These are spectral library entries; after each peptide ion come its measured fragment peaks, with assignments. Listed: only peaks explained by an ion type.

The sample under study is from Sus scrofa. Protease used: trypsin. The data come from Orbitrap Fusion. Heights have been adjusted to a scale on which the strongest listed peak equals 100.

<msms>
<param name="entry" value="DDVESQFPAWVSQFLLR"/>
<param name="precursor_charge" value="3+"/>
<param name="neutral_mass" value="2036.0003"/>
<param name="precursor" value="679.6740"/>
<mz_array>159.091 175.118 231.061 330.129 548.356 608.848 763.447 821.326 862.521 1048.592 1216.672</mz_array>
<intensity_array>38 14 13 20 22 19 100 26 49 28 36</intensity_array>
<label>"imm W" "y(1)" "b(2)" "b(3)" "y(4)" "y(10)++" "y(6)" "b(7)" "y(7)" "y(8)" "y(10)"</label>
</msms>
Match confidence: firm